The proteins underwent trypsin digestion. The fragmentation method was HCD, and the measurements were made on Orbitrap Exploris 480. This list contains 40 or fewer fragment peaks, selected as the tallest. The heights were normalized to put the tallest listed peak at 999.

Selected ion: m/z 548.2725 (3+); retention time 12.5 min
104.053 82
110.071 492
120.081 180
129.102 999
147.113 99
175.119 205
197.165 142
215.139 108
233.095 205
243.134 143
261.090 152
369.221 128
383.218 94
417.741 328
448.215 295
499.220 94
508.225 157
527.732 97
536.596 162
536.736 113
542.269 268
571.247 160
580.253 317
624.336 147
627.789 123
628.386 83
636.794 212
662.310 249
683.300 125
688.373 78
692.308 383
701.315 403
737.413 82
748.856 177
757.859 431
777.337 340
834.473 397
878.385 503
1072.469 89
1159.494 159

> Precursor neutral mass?
That works out to 1641.796 Da: (m/z − 1.00728) × 3.

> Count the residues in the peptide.
Residues: 15.

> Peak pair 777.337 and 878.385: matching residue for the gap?
That is a gap of 101.048, so it matches threonine (T) (residue mass 101.048).

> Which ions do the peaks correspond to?
175.119 -> y1; 448.215 -> y4; 662.310 -> y6; 777.337 -> y7; 878.385 -> y8; 508.225 -> y9++; 1072.469 -> y10; 536.736 -> y10++; 1159.494 -> y11; 580.253 -> y11++; 636.794 -> y12++; 701.315 -> y13++; 757.859 -> y14++; 383.218 -> b7++; 499.220 -> y9-H2O++; 527.732 -> y10-H2O++; 571.247 -> y11-H2O++; 627.789 -> y12-H2O++; 692.308 -> y13-H2O++; 748.856 -> y14-H2O++; 542.269 -> prec-H2O+++; 215.139 -> internal LE-CO; 243.134 -> internal LE; 110.071 -> H immonium

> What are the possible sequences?
* KLEISGHTDDVGSER (confidence 0.99)

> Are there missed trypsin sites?
n = 1; after K1.